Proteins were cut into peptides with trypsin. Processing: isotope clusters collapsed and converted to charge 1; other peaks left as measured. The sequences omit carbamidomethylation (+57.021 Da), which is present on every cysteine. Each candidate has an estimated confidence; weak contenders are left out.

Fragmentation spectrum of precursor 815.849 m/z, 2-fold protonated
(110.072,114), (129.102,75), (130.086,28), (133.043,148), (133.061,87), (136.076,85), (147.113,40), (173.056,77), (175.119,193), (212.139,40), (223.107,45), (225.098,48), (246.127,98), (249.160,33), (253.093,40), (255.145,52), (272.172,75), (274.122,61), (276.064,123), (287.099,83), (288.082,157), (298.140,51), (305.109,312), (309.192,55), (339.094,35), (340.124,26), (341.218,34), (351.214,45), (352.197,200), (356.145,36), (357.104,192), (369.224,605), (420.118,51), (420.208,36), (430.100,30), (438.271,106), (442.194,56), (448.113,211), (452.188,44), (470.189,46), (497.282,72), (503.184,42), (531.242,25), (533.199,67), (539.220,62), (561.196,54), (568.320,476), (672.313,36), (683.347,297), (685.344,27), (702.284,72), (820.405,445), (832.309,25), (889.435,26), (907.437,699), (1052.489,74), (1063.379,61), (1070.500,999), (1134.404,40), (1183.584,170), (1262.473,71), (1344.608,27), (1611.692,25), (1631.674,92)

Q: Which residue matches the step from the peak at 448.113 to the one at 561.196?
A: Here the gap is 113.083, a match for leucine or isoleucine (L/I) with its residue mass of 113.084.

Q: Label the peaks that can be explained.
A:
175.119: y1
272.172: y2
369.224: y3
497.282: y4
568.320: y5
683.347: y6
820.405: y7
907.437: y8
1070.500: y9
1183.584: y10
672.313: y11++
173.056: b2
288.082: b3
448.113: b4
561.196: b5
1063.379: b9
1134.404: b10
1262.473: b11
255.145: y2-NH3
351.214: y3-H2O
352.197: y3-NH3
889.435: y8-H2O
1052.489: y9-H2O
430.100: b4-H2O
420.118: a4
533.199: a5
225.098: int. SH
246.127: int. CI-CO
253.093: int. HD
274.122: int. CI
276.064: int. DC
340.124: int. SHD
452.188: int. HDAQ
503.184: int. YSHD
110.072: Imm-H
133.043: Imm-C(cam)
136.076: Imm-Y

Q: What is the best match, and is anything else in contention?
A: GDDCIYSHDAQPPR [99%]

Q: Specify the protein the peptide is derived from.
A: Protein suppressor of sable isoform X1 (LOC118268722, A0A9R0D3Z5, Spodoptera frugiperda), residues 250 to 263; it is shared, with other genes numbering 2.